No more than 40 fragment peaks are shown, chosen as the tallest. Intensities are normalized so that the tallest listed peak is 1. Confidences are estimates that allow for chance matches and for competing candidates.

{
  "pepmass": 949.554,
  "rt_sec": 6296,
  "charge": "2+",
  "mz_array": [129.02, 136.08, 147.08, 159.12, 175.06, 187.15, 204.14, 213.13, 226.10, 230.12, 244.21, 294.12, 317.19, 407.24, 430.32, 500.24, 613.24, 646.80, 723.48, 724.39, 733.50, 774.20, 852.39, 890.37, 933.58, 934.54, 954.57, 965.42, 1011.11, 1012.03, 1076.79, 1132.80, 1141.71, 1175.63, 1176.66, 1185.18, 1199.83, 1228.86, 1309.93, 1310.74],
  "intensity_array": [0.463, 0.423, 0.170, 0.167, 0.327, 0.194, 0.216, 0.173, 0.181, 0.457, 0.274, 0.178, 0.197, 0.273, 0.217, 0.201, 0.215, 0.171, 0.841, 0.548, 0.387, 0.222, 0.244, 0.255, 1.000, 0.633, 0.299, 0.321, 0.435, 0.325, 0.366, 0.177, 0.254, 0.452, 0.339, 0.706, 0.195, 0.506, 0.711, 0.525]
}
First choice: (pyro)-QKLPDGTEIPLPPVILGK
Conf.: 0.90
Other contenders: n/a
Calculated monoisotopic mass: 1897.0925 Da | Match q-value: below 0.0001 | Stretches of unproven order: Q1-E8, P10-L11, P12-V14
Labelled peaks: y1-H2O+ = 129.02, y1+ = 147.08, y2-NH3+ = 187.15, y2+ = 204.14, y3+ = 317.19, y4+ = 430.32, y7+ = 723.48, b8+ = 852.39, y9+ = 933.58, y9+ iso1 = 934.54, b9+ = 965.42, y11+ or b11+ = 1175.63

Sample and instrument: Organism of origin: Xenopus laevis. Sample details: material: egg extract; extract: biotinylated H3.3 N-terminal tail peptide pull-down, streptavidin beads. Digested with trypsin. How were the spectra acquired? On Orbitrap Fusion, using HCD. Expect fragment mass errors of up to 0.5 m/z.